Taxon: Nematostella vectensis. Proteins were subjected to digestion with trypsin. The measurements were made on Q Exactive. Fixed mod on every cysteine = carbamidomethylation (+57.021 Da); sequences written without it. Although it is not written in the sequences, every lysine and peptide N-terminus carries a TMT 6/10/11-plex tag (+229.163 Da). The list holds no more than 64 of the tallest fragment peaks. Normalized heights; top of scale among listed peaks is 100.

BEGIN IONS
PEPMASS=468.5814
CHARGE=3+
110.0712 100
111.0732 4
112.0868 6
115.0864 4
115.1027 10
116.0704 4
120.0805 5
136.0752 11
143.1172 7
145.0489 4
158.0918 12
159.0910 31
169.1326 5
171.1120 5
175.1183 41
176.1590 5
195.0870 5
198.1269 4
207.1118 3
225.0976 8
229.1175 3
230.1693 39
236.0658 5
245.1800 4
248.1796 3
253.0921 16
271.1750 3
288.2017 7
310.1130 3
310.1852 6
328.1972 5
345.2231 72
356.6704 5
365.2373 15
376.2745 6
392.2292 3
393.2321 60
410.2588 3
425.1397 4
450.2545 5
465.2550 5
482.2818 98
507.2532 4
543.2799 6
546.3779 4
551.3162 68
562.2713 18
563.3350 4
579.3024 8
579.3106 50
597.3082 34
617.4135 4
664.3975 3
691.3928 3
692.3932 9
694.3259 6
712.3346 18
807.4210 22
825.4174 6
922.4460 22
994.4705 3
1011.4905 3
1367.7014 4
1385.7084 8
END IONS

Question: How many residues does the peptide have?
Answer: 9 amino acid residues.

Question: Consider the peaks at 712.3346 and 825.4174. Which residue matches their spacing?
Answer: Here the gap is 113.0828, a match for leucine or isoleucine (L/I) with its residue mass of 113.0841.

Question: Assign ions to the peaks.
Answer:
- 110.0712: immonium H
- 111.0732: immonium H+i
- 112.0868: immonium R-NH3
- 136.0752: immonium Y
- 143.1172: GL-CO internal
- 158.0918: y1-NH3
- 159.0910: immonium W
- 171.1120: GL internal
- 175.1183: y1
- 195.0870: HG internal
- 225.0976: DH-CO internal
- 229.1175: LD internal
- 230.1693: cleaved tag
- 253.0921: DH internal
- 271.1750: y2-NH3
- 288.2017: y2
- 310.1130: DHG internal
- 328.1972: y3-NH3
- 345.2231: y3
- 356.6704: y6(2+)
- 365.2373: a1
- 393.2321: b1
- 425.1397: DDHG internal
- 465.2550: y4-NH3
- 482.2818: y4
- 551.3162: a2
- 579.3024: y5-H2O
- 579.3106: b2
- 597.3082: y5
- 664.3975: a3
- 692.3932: b3
- 694.3259: y6-H2O
- 712.3346: y6
- 807.4210: b4
- 825.4174: y7
- 922.4460: b5
- 994.4705: y8-NH3
- 1011.4905: y8

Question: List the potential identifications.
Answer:
1. YWLDDHGLR (confidence 0.99)

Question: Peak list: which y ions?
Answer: y1, y2, y3, y4, y5, y6, y7 and y8.

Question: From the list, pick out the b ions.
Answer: b1, b2, b3, b4 and b5.